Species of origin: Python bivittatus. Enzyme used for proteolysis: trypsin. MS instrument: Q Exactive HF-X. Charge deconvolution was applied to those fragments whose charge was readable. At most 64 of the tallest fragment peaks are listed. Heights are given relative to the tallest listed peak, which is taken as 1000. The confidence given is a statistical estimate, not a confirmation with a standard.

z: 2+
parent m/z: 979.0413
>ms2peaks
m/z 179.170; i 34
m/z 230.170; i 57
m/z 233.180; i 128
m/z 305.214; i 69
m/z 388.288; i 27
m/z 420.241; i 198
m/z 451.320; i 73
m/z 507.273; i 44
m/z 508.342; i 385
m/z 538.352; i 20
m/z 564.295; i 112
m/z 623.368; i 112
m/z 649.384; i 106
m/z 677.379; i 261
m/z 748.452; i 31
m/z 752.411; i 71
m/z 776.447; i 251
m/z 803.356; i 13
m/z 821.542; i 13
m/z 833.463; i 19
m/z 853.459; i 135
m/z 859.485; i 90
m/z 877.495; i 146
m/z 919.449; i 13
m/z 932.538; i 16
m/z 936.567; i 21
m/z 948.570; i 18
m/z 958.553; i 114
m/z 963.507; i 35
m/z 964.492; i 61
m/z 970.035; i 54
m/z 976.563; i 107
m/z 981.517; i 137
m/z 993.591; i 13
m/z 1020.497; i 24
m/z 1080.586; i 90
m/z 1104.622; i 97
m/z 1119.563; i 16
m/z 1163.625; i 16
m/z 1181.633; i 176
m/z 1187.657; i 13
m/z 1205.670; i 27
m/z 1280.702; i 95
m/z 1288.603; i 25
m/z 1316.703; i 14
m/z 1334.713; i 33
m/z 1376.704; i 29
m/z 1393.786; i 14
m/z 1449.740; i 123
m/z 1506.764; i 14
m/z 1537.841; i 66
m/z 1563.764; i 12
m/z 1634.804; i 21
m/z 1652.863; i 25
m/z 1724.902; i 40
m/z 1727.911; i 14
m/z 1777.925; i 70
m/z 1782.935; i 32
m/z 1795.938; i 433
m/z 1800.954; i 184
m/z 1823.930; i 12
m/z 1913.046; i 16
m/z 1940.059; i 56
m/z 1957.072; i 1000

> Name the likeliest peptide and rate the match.
[+304.2071]-DSGIVTVQTEN[+0.9840]GK[+304.2071]
Estimated confidence: high

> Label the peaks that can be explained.
451.320 y1, 508.342 y2, 623.368 y3, 752.411 y4, 853.459 y5, 981.517 y6, 1080.586 y7, 1181.633 y8, 1280.702 y9, 1393.786 y10, 1537.841 y12, 420.241 b1, 507.273 b2, 564.295 b3, 677.379 b4, 776.447 b5, 877.495 b6, 976.563 b7, 1104.622 b8, 1205.670 b9, 1334.713 b10, 1449.740 b11, 1506.764 b12, 963.507 y6-H2O, 964.492 y6-NH3, 1163.625 y8-H2O, 859.485 b6-H2O, 958.553 b7-H2O, 1187.657 b9-H2O, 1316.703 b10-H2O, 649.384 a4, 748.452 a5, 948.570 a7, 970.035 precursor-H2O²⁺, 1957.072 precursor, 305.214 tag ion

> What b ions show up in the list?
b1, b2, b3, b4, b5, b6, b7, b8, b9, b10, b11 and b12.